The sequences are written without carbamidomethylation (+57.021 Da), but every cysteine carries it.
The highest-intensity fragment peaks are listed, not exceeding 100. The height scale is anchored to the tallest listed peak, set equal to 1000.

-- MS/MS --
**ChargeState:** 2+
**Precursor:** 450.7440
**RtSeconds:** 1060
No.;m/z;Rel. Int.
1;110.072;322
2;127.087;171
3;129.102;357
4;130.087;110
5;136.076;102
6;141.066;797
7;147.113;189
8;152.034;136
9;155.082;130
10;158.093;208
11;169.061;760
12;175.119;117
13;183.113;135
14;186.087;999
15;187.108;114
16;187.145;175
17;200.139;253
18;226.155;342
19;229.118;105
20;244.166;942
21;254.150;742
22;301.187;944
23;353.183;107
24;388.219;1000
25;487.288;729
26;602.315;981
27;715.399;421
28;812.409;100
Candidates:
1) ANIDVSGPK | 99%
Precursor mass error: +2.4 ppm; Order not fixed by the main ion series: A1-N2
Ions assigned: 127.087 [internal GP-CO], 129.102 [y1-H2O], 130.087 [y1-NH3], 147.113 [y1], 155.082 [internal GP], 158.093 [a2], 169.061 [b2-NH3], 186.087 [b2], 187.108 [internal VS], 226.155 [y2-H2O], 229.118 [internal ID], 244.166 [y2], 301.187 [y3], 388.219 [y4], 487.288 [y5], 602.315 [y6], 715.399 [y7], 812.409 [y8-NH3]

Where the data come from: Taxonomy: Mus musculus. Sample details: material: plantaris tendon; genotype: scleraxis mutant; treatment: mechanical overload; time: 14 days overload; extract: 4 M guanidine-HCl soluble fraction. Enzyme: trypsin. Instrument of acquisition: Q Exactive.